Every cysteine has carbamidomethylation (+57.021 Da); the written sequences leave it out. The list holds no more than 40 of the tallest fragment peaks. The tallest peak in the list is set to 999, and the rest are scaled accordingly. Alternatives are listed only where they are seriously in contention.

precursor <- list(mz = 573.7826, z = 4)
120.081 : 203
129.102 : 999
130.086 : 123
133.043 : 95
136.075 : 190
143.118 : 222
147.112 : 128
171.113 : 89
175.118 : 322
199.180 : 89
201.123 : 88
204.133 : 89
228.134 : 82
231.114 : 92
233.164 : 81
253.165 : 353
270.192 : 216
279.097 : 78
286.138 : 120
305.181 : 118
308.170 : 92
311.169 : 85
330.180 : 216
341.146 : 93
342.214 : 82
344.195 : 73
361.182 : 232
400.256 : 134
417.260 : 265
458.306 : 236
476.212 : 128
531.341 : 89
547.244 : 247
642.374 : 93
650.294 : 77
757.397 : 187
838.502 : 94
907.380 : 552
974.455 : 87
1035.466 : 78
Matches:
- IRFPQDCGIGIKPCSEEGTK, 0.99
Theoretical neutral mass: 2291.1038 Da | Error: -1.1 ppm | Matched intensity: 54% | From protein: Isocitrate dehydrogenase [NADP] (icd, B4EVG5) | Taxon: Proteus mirabilis | Precursor neutral mass: 2291.101 Da | Residues whose order the peaks leave open: I1-R2, P4-Q5, C7-G8, I9-I11, P13-C14, S15-E17, G18-T19
Labelled peaks: 120.08 (immonium F), 129.10 (y(1)-18), 130.09 (y(1)-17), 133.04 (immonium C(cam)), 147.11 (y(1)), 228.13 (internal GIG), 253.17 (b(2)-17), 270.19 (b(2)), 305.18 (y(3)), 341.15 (internal PQD), 417.26 (b(3)), 642.37 (b(5)), 650.29 (y(6)), 757.40 (b(6)), 907.38 (y(8)), 974.46 (b(8)), 1035.47 (y(9))

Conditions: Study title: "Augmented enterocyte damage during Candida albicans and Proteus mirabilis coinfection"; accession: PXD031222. Organisms in this study: Candida albicans and Proteus mirabilis HI4320. Conditions of this sample: strain: HI4320; medium: KBM cell culture medium; treatment: none (unconditioned medium); time: 5 h. The digesting enzyme was trypsin. The instrument in this experiment was Q Exactive HF.